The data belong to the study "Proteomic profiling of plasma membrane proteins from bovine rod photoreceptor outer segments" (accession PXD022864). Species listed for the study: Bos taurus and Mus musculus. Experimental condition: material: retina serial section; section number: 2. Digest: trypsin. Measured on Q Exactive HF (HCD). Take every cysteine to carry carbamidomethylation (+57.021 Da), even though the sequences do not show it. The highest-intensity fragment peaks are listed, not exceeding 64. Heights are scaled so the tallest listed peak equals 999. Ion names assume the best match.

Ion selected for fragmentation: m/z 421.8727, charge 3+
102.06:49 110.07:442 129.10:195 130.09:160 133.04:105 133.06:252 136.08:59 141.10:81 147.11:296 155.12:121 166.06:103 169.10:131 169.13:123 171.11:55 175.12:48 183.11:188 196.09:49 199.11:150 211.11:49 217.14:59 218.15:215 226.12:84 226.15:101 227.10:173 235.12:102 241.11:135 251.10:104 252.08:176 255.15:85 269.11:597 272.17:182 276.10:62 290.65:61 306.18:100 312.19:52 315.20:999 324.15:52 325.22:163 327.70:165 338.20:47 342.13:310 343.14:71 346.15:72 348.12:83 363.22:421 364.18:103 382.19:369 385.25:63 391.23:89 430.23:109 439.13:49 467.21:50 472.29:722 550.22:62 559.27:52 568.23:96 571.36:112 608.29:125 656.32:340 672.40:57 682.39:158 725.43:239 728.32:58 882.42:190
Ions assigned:
147.11,y1
218.15,y2
315.20,y3
430.23,y4
559.27,y5
656.32,y6
882.42,y8
382.19,b3
608.29,b5
129.10,y1-H2O
130.09,y1-NH3
364.18,b3-H2O
217.14,a2
324.15,internal-PQ(+0.98)P
342.13,internal-PED
568.23,internal-PQ(+0.98)PED
102.06,imm. E
110.07,imm. H
Putative peptide: LMHPQ(+0.98)PEDPAK (0.95)
Modified residues: deamidation on Q5
Calculated monoisotopic mass: 1262.5965 Da
Mass error: -0.2 ppm
Explained intensity: 40%
From protein: S-arrestin (Sag, P20443)
Organism: Mus musculus
Measured neutral mass: 1262.596 Da
Stretches of unproven order: L1-H3, P4-Q5